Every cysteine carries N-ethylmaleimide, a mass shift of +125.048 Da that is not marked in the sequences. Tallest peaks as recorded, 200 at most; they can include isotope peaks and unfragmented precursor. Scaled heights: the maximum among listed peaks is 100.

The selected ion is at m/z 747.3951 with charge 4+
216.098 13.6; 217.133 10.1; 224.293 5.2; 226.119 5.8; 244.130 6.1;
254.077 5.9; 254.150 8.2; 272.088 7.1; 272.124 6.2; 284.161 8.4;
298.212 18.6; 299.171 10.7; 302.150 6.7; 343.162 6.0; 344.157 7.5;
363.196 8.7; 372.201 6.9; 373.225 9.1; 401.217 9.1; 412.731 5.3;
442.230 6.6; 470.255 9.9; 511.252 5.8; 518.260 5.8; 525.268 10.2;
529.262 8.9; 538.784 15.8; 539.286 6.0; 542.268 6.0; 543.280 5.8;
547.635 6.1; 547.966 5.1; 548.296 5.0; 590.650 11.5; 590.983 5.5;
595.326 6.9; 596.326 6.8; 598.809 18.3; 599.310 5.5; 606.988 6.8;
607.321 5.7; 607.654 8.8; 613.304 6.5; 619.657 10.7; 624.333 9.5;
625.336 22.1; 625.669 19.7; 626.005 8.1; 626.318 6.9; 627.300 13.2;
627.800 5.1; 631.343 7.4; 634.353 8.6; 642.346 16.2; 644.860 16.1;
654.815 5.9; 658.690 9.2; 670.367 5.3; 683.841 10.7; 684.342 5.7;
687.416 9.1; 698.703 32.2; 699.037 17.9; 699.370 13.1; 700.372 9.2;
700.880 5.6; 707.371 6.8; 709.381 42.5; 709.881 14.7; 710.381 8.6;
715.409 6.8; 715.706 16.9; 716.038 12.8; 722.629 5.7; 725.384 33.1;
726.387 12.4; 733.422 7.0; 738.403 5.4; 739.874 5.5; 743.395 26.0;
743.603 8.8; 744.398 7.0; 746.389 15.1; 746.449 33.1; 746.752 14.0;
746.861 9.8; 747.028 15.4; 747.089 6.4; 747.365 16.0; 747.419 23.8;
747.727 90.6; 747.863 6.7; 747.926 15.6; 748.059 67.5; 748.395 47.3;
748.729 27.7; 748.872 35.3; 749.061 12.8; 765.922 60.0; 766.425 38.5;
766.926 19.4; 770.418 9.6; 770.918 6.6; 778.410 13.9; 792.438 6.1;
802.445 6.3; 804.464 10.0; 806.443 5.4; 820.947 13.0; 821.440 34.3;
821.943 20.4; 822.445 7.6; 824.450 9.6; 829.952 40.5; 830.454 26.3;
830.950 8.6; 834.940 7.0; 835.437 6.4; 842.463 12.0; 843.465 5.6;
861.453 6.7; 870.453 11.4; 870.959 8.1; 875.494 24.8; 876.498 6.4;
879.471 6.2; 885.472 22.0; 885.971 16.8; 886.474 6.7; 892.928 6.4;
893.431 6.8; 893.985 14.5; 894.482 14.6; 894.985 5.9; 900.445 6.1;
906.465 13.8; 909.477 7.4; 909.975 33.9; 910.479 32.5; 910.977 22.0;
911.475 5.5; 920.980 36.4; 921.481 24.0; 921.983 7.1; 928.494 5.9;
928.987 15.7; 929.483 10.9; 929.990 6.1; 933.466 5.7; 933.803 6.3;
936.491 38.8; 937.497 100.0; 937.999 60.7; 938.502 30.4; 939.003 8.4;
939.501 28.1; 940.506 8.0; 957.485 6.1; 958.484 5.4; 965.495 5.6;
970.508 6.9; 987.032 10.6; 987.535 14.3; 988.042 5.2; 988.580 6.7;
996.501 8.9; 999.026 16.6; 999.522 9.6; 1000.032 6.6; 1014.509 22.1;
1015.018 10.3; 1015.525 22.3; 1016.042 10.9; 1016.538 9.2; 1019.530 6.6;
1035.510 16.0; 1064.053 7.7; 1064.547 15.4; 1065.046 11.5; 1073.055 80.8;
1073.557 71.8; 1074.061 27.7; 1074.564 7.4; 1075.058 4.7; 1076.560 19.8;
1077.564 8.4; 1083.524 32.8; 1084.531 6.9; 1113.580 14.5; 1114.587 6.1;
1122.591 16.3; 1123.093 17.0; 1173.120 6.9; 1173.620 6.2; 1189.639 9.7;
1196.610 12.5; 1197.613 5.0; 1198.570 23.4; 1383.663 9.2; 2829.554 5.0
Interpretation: VPSSASITVN(deam)GVSQQLEVLHHDNTVVVR (0.90)
Mods: deamidation on N10; Error: -0.2 ppm; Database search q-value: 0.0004; Protein: Glucosidase II subunit alpha (GCS2alpha, Q7KMM4); Taxon: Drosophila melanogaster
Ion assignments: 687.42 -> y6, 802.45 -> y7, 470.26 -> y8^2+, 1076.56 -> y9, 538.78 -> y9^2+, 1189.64 -> y10, 595.33 -> y10^2+, 644.86 -> y11^2+, 709.38 -> y12^2+, 765.92 -> y13^2+, 829.95 -> y14^2+, 893.99 -> y15^2+, 937.50 -> y16^2+, 625.34 -> y16^3+, 987.03 -> y17^2+, 1073.06 -> y19^2+, 715.71 -> y19^3+, 1122.59 -> y20^2+, 1173.12 -> y21^2+, 722.63 -> y27^4+, 284.16 -> b3, 442.23 -> b5, 529.26 -> b6, 642.35 -> b7, 743.40 -> b8, 842.46 -> b9, 957.49 -> b10, 1014.51 -> b11, 1113.58 -> b12, 820.95 -> y14-H2O^2+, 821.44 -> y14-NH3^2+, 885.47 -> y15-NH3^2+, 928.49 -> y16-H2O^2+, 928.99 -> y16-NH3^2+, 1064.05 -> y19-H2O^2+, 1064.55 -> y19-NH3^2+, 511.25 -> b6-H2O, 624.33 -> b7-H2O, 725.38 -> b8-H2O, 824.45 -> b9-H2O, 996.50 -> b11-H2O, 216.10 -> int SQ, 226.12 -> int GVS-H2O, 244.13 -> int GVS, 272.12 -> int PSS, 298.21 -> int VVV, 343.16 -> int PSSA, 344.16 -> int SQQ, 543.28 -> int PSSASI, 539.29 -> y9^2+ 13C, 625.67 -> y16^3+ 13C, 626.01 -> y16^3+ 13C2, 709.88 -> y12^2+ 13C, 710.38 -> y12^2+ 13C2, 716.04 -> y19^3+ 13C, 726.39 -> b8-H2O 13C, 744.40 -> b8 13C, 766.43 -> y13^2+ 13C, 766.93 -> y13^2+ 13C2, 821.94 -> y14-NH3^2+ 13C, 822.45 -> y14-NH3^2+ 13C2, 830.45 -> y14^2+ 13C, 830.95 -> y14^2+ 13C2, 843.47 -> b9 13C, 885.97 -> y15-NH3^2+ 13C, 886.47 -> y15-NH3^2+ 13C2, 894.48 -> y15^2+ 13C, 894.99 -> y15^2+ 13C2, 929.48 -> y16-NH3^2+ 13C, 929.99 -> y16-NH3^2+ 13C2, 938.00 -> y16^2+ 13C, 938.50 -> y16^2+ 13C2, 939.00 -> y16^2+ 13C3, 958.48 -> b10 13C, 987.54 -> y17^2+ 13C, 988.04 -> y17^2+ 13C2, 1065.05 -> y19-NH3^2+ 13C, 1073.56 -> y19^2+ 13C, 1074.06 -> y19^2+ 13C2, 1074.56 -> y19^2+ 13C3, 1077.56 -> y9 13C, 1114.59 -> b12 13C, 1123.09 -> y20^2+ 13C, 1173.62 -> y21^2+ 13C

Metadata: The sample was prepared from Drosophila melanogaster. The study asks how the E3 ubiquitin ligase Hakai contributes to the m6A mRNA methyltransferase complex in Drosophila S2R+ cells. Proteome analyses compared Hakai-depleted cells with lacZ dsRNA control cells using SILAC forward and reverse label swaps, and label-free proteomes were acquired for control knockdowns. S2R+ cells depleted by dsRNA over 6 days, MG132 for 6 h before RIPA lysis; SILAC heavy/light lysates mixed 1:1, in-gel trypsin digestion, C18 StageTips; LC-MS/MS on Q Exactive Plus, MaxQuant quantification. Sample conditions: strain: S2R+; material: cells; genotype: control knockdown (lacZ dsRNA). Digested with trypsin. Mass spectrometer Q Exactive Plus, fragmentation HCD.